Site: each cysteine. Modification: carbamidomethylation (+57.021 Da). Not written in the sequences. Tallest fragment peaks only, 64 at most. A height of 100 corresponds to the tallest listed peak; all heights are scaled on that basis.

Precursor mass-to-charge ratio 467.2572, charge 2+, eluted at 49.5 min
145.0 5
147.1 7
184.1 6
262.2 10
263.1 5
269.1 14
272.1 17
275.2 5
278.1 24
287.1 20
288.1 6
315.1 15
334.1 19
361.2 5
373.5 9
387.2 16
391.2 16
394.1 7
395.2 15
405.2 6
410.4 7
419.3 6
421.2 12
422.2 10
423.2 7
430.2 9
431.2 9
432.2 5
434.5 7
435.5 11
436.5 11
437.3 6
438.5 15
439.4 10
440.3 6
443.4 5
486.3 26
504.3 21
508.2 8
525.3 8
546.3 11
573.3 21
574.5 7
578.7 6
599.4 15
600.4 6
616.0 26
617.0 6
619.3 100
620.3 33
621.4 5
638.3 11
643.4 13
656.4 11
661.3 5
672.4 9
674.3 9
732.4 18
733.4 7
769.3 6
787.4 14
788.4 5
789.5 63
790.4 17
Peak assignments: y1 +K (147.1) | y2 +M (278.1) | y3 +I (391.2) | y4 +L (504.3) | y5 +D (619.3) | y6 +I (732.4) | y7 +G (789.5) | y7(2+) (395.2) | b2 +GS (145.0) | b4 +GI (315.1) | b5 +D (430.2) | b7 +LI (656.4) | b8 +M (787.4) | b3-H2O (184.1) | b6-H2O (525.3) | b7-H2O (638.3) | b8-H2O (769.3) | a4 (287.1) | y5 iso1 (620.3) | y6 iso1 (733.4) | b8 iso1 (788.4) | y7 iso1 (790.4)
Interpretation: GSGIDLIMK [0.99]
Mods: none; Chemical formula: C40H72N10O13S; Error: -0.3 ppm; Share of listed intensity explained: 50%; Backbone bonds with an ion: 7 of 8; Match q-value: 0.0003; Source protein: Glycosomal membrane protein (TCDM_08155, V5D8S7); Location: 22-30; Observed mass: 932.500 Da; Order not shown by the fragments: G1-S2

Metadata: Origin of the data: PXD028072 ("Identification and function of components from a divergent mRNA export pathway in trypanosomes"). The biological material was derived from Trypanosoma cruzi Dm28c. Recorded for this sample: strain: Dm28c; genotype: wild type. Digestion protease: trypsin. The instrument was LTQ Orbitrap XL ETD. Low-resolution MS/MS; allow 0.5 m/z on fragment masses.